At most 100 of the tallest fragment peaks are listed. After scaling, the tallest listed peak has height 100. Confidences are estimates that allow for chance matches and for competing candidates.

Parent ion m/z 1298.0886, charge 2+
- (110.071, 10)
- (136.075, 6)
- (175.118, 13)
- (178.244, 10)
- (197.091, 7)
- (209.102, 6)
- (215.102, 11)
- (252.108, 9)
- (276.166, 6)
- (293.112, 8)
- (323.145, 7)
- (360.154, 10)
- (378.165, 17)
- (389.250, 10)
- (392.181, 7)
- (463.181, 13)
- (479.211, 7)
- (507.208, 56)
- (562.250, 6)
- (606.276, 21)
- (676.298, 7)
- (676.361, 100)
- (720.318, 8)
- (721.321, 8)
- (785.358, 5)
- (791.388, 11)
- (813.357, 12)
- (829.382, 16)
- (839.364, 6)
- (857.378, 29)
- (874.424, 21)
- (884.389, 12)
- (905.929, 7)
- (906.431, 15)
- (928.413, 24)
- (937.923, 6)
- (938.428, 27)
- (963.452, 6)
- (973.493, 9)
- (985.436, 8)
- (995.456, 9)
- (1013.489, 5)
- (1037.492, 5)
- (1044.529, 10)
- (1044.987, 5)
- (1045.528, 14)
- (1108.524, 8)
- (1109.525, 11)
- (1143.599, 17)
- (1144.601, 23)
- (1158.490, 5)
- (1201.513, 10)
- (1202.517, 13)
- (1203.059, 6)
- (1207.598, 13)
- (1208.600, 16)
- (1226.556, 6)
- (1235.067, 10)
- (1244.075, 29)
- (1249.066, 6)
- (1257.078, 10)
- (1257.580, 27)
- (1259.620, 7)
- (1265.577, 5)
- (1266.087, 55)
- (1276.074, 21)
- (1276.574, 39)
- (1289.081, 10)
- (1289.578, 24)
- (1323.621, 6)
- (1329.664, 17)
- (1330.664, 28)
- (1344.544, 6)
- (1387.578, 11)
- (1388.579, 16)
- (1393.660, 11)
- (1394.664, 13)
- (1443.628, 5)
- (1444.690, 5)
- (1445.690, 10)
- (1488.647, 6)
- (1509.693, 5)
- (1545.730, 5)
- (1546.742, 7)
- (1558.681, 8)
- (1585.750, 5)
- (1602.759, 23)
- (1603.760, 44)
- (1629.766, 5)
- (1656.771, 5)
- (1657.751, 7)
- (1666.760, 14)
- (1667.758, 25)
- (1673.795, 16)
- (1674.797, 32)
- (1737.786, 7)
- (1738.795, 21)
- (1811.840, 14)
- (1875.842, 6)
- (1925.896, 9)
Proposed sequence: ASYEVNH[Carbamidomethyl]AGTDADVAVM[Oxidation]DGTELTR
Posterior probability: 0.30
Other possibilities: [Carbamidomethyl]-ASYEVNHAGTDADVAVM[Oxidation]DGTELTR (prob. 0.15)
Same sequence; the site is what is uncertain.
Observed mass: 2594.163 Da
Peak assignments, taking the likeliest candidate: 110.071 -> Imm-H | 136.075 -> Imm-Y | 175.118 -> y1 | 276.166 -> y2 | 323.145 -> int. H[Carbamidomethyl]AG | 389.250 -> y3 | 392.181 -> int. YEV | 479.211 -> int. SYEV | 676.361 -> y6 | 791.388 -> y7 | 829.382 -> b16(2+) | 874.424 -> y8-CH4SO | 938.428 -> y8 | 973.493 -> y9-CH4SO | 1037.492 -> y9 | 1044.529 -> y10-CH4SO | 1108.524 -> y10 | 1109.525 -> y10 iso1 | 1143.599 -> y11-CH4SO | 1144.601 -> y11-CH4SO iso1 | 1202.517 -> b11 | 1207.598 -> y11 | 1208.600 -> y11 iso1 | 1266.087 -> p-CH4SO(2+) | 1289.081 -> p-H2O(2+) | 1289.578 -> p-NH3(2+) | 1329.664 -> y13-CH4SO | 1330.664 -> y13-CH4SO iso1 | 1388.579 -> b13 | 1393.660 -> y13 | 1394.664 -> y13 iso1 | 1444.690 -> y14-CH4SO | 1545.730 -> y15-CH4SO | 1546.742 -> y15-CH4SO iso1 | 1558.681 -> b15 | 1602.759 -> y16-CH4SO | 1657.751 -> b16 | 1666.760 -> y16 | 1667.758 -> y16 iso1 | 1673.795 -> y17-CH4SO | 1737.786 -> y17

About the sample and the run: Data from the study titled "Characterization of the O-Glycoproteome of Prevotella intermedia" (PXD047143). The sample was taken from Prevotella intermedia ATCC 25611 = DSM 20706. Conditions of this sample: strain: ATCC 25611. For digestion, trypsin was used. Mass spectrometer used: Orbitrap Fusion Lumos.